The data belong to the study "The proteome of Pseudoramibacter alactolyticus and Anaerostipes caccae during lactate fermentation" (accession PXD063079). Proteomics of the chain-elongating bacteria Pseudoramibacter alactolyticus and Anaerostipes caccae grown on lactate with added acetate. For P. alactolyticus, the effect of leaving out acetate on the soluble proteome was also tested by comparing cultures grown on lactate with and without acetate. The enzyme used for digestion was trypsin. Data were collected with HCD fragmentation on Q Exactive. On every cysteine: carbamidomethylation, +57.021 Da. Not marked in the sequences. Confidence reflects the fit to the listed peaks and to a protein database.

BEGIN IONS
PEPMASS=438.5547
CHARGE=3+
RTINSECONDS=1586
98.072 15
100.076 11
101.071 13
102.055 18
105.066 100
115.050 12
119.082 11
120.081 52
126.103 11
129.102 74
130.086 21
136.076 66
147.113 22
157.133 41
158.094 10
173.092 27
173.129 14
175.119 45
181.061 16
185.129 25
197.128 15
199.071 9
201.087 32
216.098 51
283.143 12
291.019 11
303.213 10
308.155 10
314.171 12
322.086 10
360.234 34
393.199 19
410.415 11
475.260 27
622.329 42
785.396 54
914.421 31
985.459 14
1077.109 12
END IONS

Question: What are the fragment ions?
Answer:
175.119	y1 +R
303.213	y2 +K
360.234	y3 +G
475.260	y4 +D
622.329	y5 +F
785.396	y6 +Y
393.199	y6++
216.098	b2 +SQ
158.094	y1-NH3
199.071	b2-NH3
157.133	int(LA-CO)
173.092	int(AE-CO)
185.129	int(LA)
201.087	int(AE)
314.171	int(LAE)
101.071	Imm-Q
102.055	Imm-E
120.081	Imm-F
136.076	Imm-Y

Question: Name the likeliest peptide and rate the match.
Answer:
* SQLAEYFDGKR (confidence 0.99)

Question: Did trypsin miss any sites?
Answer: The missed-cleavage count is 1, with no cut after K10.